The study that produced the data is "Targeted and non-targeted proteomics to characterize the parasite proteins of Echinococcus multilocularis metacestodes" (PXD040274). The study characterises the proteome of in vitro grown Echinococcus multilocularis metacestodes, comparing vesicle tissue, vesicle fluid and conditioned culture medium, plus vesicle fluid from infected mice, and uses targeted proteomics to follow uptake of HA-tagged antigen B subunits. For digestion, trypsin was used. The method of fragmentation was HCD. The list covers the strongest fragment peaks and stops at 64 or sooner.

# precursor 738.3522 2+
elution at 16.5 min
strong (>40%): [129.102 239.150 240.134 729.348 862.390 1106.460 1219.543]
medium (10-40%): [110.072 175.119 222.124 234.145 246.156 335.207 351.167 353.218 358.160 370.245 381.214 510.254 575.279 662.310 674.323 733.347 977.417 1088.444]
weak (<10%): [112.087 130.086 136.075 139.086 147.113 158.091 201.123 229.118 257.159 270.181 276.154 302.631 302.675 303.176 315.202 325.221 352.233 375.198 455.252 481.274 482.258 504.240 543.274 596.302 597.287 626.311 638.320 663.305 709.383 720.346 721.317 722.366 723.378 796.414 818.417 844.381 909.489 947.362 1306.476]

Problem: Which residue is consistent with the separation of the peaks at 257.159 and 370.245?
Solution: The difference is 113.086, which corresponds to leucine or isoleucine (L/I), residue mass 113.084.

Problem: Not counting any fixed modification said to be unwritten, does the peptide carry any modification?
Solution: None to report.

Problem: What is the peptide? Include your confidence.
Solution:
* QKIEDEASAEEAR 99%

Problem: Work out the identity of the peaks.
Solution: 175.119 is y1; 246.156 is y2; 375.198 is y3; 504.240 is y4; 575.279 is y5; 662.310 is y6; 733.347 is y7; 862.390 is y8; 977.417 is y9; 1106.460 is y10; 1219.543 is y11; 674.323 is y12(2+); 257.159 is b2; 370.245 is b3; 158.091 is y1-NH3; 844.381 is y8-H2O; 1088.444 is y10-H2O; 239.150 is b2-H2O; 240.134 is b2-NH3; 352.233 is b3-H2O; 353.218 is b3-NH3; 481.274 is b4-H2O; 482.258 is b4-NH3; 596.302 is b5-H2O; 597.287 is b5-NH3; 729.348 is prec-H2O(2+); 358.160 is int. IED; 112.087 is immonium R-NH3

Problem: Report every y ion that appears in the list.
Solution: y1, y2, y3, y4, y5, y6, y7, y8, y9, y10, y11 and y12.